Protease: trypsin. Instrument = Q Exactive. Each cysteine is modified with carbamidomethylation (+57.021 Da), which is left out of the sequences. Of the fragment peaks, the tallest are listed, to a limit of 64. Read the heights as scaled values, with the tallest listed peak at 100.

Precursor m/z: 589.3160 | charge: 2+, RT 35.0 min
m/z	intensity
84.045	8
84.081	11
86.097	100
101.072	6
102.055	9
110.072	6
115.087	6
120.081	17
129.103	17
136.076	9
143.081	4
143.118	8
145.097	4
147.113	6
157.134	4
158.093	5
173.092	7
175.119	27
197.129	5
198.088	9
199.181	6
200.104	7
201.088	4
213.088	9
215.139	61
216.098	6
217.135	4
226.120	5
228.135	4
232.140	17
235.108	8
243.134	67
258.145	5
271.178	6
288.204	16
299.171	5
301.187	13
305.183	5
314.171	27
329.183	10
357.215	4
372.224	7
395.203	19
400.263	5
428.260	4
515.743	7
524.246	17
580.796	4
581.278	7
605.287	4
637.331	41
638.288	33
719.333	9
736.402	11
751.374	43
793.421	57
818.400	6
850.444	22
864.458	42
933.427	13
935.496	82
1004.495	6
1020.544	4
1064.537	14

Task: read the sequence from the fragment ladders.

Neutral mass 1176.617 Da (precursor m/z 589.3160, 2+).

Start at 19.018 (water plus a proton) and follow the y series from the C-terminus:
y1 175.119: +156.101 = R
y3 395.203: +220.084 = a mass that would fit G + Y
y4 524.246: +129.043 = E
y5 637.331: +113.085 = L/I
y6 736.402: +99.071 = V
y7 793.421: +57.019 = G
y8 864.458: +71.037 = A
y9 935.496: +71.038 = A
y10 1064.537: +129.041 = E
Step from the last y ion to MH+: 113.09 = L/I

Starting from a proton (1.007), the b series reads from the N-terminus:
b2 243.134: +242.127 = a mass that would fit E + L/I, or K + N
b3 314.171: +71.037 = A

Sequence with mass gaps: LEAAGVLE[gap 220.084]R. I and L are not distinguished.

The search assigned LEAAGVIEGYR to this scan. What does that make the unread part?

GY weighs 220.085, for the gap of 220.084.
The whole peptide comes to 1176.614 Da, against 1176.617 measured.

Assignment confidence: almost certain
Peak assignments: y1+ = 175.12, y3+ = 395.20, y4+ = 524.25, y5+ = 637.33, y6+ = 736.40, y7+ = 793.42, y8+ = 864.46, y9+ = 935.50, y10+ = 1064.54, b2+ = 243.13, b3+ = 314.17, y1-NH3+ = 158.09, a2+ = 215.14, prec-NH3++ = 580.80, internal AA-CO = 115.09, internal AA = 143.08, internal EA-CO = 173.09, internal AAG = 200.10, internal EA = 201.09, internal AGV = 228.14, internal AAGV = 299.17, immonium E-H2O = 84.05, immonium L/I = 86.10, immonium E = 102.06, immonium Y = 136.08